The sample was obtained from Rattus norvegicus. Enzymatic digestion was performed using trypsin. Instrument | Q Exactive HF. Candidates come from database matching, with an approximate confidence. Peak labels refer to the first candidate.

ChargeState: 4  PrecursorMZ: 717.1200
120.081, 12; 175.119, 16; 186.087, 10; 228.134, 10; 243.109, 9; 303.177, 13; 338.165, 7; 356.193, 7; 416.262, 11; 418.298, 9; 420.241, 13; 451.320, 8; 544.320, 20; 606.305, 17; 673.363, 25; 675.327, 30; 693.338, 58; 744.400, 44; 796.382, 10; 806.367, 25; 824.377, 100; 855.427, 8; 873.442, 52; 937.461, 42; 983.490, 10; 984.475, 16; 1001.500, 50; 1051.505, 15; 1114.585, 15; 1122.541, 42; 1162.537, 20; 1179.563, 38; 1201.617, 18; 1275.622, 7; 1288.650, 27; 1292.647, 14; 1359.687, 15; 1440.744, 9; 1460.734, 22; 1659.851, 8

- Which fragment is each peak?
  {"y1 +R": 175.12, "y2 +Q": 303.18, "y3 +L": 416.26, "y4 +Q": 544.32, "y5 +E": 673.36, "y6 +A": 744.40, "y7 +E": 873.44, "y8 +Q": 1001.50, "y9 +L": 1114.59, "y10 +S": 1201.62, "y11 +S": 1288.65, "y12 +A": 1359.69, "y13 +T": 1460.73, "b1 +[+304.2071]-N[+0.9840]": 420.24, "b3 +GE": 606.31, "b4 +S": 693.34, "b5 +M": 824.38, "b6 +L": 937.46, "b7 +N": 1051.51, "b8 +A": 1122.54, "b9 +G": 1179.56, "b10 +L": 1292.65, "y7-H2O": 855.43, "y8-H2O": 983.49, "y8-NH3": 984.48, "b4-H2O": 675.33, "b5-H2O": 806.37, "b9-NH3": 1162.54, "b10-NH3": 1275.62, "a5": 796.38, "int NA": 186.09, "int LN": 228.13, "int NAG": 243.11, "int LNAG": 356.19}

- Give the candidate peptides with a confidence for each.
  [+304.2071]-N[+0.9840]GESMLNAGLITASSLQEAEQLQR
Estimated confidence: confident

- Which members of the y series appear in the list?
  y1, y2, y3, y4, y5, y6, y7, y8, y9, y10, y11, y12 and y13.

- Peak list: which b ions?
  b1, b3, b4, b5, b6, b7, b8, b9 and b10.